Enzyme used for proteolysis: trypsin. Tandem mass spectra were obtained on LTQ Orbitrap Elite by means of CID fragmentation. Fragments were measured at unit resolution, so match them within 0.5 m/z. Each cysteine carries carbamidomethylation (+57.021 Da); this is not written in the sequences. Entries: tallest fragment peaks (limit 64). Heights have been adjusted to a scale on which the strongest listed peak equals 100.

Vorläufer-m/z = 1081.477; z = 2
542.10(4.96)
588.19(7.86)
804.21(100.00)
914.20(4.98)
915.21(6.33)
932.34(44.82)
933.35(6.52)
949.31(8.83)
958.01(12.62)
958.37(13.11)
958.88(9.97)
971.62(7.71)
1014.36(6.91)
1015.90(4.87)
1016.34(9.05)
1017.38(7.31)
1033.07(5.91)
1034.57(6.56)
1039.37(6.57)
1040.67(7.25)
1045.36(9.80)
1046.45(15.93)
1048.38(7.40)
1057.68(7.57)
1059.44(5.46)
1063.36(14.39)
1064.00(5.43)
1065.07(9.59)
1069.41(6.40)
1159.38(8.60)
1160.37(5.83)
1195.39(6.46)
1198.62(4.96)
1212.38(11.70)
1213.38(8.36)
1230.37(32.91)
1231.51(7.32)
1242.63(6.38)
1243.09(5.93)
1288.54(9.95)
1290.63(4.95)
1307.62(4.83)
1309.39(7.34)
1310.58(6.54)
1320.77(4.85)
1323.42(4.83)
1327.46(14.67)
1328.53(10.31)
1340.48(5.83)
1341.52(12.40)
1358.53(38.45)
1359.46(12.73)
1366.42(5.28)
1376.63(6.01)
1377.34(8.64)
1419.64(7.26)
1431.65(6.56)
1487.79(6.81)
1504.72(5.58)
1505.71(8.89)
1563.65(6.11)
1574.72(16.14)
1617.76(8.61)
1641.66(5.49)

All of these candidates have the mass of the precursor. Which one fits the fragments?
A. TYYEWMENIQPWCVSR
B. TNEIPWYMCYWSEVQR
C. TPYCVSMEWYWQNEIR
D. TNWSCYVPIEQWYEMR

A = TYYEWMENIQPWCVSR. Matches among the b and y ions: 10 for A, 3 for B, 1 for C and 0 for D.

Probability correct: 99%
Peaks accounted for:
804.21  y6
932.34  y7
1045.36  y8
1159.38  y9
1288.54  y10
1419.64  y11
949.31  y14++
1230.37  b9
1358.53  b10
1641.66  b12
914.20  y7-H2O
915.21  y7-NH3
1212.38  b9-H2O
1340.48  b10-H2O
933.35  y7 13C
1160.37  y9 13C
1231.51  b9 13C
1359.46  b10 13C